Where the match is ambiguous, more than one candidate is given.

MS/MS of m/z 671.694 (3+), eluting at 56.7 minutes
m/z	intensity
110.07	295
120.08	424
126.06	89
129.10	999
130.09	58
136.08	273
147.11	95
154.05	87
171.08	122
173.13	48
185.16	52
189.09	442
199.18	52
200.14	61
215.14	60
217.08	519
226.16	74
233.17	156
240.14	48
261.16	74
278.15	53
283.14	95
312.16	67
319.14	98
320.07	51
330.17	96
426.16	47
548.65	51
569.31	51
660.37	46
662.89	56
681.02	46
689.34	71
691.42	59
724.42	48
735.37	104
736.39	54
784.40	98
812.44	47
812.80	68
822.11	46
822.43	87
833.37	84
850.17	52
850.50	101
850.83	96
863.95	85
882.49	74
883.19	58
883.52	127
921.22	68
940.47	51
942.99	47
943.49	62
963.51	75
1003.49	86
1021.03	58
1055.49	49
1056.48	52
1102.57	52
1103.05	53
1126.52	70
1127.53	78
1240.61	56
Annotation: imm(H) = 110.07, imm(Y) = 136.08, b2 = 226.16, b5-H2O++ = 261.16, y2 = 319.14, y7 = 833.37, b8 = 882.49, y17++ = 942.99, y17++ isotope = 943.49, y9 = 1003.49
First choice: KPDVVITEKGISDLAQHY
ID confidence: 90%
Could also be: n/a
Elemental formula: C90H145N23O29
Theoretical neutral mass: 2012.0579 Da
Matched intensity: 17%
Backbone bonds with an ion: 6 of 17
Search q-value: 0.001
Protein: T-complex protein 1 subunit gamma (CCT3, P49368)
Protein positions: 286-303
Taxon: Homo sapiens
Order taken from the database: D3-E8, G10-I11, S12-Q16, H17-Y18

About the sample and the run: Species listed for the study: Escherichia coli and Homo sapiens. Conditions of this sample: strain: A549; material: cells. Keep in mind that nobody digested this sample with a protease before measuring it. Data were collected with HCD fragmentation on Orbitrap Exploris 480.